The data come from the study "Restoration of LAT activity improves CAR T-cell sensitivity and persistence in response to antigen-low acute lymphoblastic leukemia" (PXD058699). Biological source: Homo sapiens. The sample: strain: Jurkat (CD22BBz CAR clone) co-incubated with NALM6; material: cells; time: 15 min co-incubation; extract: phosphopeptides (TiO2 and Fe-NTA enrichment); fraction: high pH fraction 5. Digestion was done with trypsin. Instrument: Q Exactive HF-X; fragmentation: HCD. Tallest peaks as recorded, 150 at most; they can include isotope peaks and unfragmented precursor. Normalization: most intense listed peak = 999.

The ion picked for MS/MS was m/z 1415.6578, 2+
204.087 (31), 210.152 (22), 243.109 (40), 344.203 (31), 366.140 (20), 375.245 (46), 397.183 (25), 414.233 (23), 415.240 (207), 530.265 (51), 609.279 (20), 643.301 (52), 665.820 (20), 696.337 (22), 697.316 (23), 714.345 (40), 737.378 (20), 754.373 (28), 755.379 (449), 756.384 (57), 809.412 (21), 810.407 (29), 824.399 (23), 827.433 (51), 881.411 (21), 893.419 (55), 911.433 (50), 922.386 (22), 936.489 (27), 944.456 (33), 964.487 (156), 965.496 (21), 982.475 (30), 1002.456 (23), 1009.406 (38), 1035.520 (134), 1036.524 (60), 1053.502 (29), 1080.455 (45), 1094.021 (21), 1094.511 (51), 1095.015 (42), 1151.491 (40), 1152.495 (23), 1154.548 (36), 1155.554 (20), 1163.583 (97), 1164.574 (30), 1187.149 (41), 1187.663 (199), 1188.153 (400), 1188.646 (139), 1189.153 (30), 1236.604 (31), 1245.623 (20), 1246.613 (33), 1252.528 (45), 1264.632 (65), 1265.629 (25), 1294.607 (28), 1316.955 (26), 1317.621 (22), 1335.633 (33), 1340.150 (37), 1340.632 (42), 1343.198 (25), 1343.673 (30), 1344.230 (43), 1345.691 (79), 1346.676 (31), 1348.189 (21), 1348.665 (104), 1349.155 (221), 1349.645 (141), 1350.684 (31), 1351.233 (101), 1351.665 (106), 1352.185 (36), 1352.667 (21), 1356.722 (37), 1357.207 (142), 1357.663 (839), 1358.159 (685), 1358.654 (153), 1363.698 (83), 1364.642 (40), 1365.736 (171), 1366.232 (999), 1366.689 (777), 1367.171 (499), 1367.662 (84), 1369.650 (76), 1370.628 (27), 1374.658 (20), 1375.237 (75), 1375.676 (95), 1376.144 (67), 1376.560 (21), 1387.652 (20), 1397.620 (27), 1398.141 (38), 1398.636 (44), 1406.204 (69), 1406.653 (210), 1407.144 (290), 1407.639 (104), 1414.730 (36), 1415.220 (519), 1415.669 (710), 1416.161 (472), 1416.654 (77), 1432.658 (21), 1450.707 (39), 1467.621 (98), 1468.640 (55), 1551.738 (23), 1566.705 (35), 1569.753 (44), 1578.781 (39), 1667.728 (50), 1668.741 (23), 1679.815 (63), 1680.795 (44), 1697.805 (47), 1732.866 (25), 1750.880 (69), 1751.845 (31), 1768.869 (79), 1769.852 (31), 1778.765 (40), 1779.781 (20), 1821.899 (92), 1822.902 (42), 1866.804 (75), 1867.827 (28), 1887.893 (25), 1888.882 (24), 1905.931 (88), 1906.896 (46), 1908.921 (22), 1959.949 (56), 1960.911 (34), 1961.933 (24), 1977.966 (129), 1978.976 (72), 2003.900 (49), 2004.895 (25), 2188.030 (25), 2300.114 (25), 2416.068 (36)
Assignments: y2 +YR[Label:13C(6)] 344.203; y3 +A 415.240; y4 +D 530.265; y6 +PQ 755.379; y7 +S[Phospho] 922.386; y8 +S 1009.406; y9 +A 1080.455; y10 +A 1151.491; y11 +T 1252.528; y13 +SQ 1467.621; y14 +V 1566.705; y15 +T 1667.728; y17 +AQ 1866.804; y18 +H 2003.900; y18^2+ 1002.456; y20 +AL 2188.030; y20^2+ 1094.511; y24^2+ 1294.607; b2 +NQ 243.109; b6 643.301; b7 +A 714.345; b8 +L 827.433; b9 +H 964.487; b10 +A 1035.520; b11 +Q 1163.583; b12 +T 1264.632; b13 +V 1363.698; b14 +S 1450.707; b15 +Q 1578.781; b16 +T 1679.815; b17 +A 1750.880; b18 +A 1821.899; b19 +S 1908.921; b23 2416.068; y6-H2O 737.378; y7-H3PO4 824.399; y8-H3PO4 911.433; y9-H3PO4 982.475; y10-H3PO4 1053.502; y11-H3PO4 1154.548; y13-H3PO4 1369.650; y15-H3PO4 1569.753; y16-H3PO4 1697.805; y16-NH3 1778.765; y17-H3PO4 1768.869; y18-H3PO4 1905.931; y24-H3PO4^2+ 1245.623; b4-H2O 397.183; b7-H2O 696.337; b7-NH3 697.316; b8-H2O 809.412; b8-NH3 810.407; b12-H2O 1246.613; b13-H2O 1345.691; b13-NH3 1346.676; b17-H2O 1732.866; b20-H3PO4 1977.966; a9 936.489; precursor-H3PO4^2+ 1366.689; precursor-H2O^2+ 1406.653; precursor^2+ 1415.669; QTAL internal 414.233; y6 iso1 756.384; b9 iso1 965.496; b10 iso1 1036.524; y20^2+ iso1 1095.015; y10 iso1 1152.495; y11-H3PO4 iso1 1155.554; b12 iso1 1265.629; precursor-H2O^2+ iso1 1407.144; precursor-H2O^2+ iso2 1407.639; precursor^2+ iso1 1416.161; precursor^2+ iso2 1416.654; y15 iso1 1668.741; y16-NH3 iso1 1779.781; b18 iso1 1822.902; b20-H3PO4 iso1 1978.976; y18 iso1 2004.895
Match: NQTALDALHAQTVSQTAASS[Phospho]PQDAYR[Label:13C(6)] (near certain, 98%)
Calculated monoisotopic mass: 2829.3026 Da
Error: -0.6 ppm
Bond coverage: 19 of 25
Protein's organism: Homo sapiens
Residues the ladder does not order: N1-Q2, T3-D6, P21-Q22, Y25-R26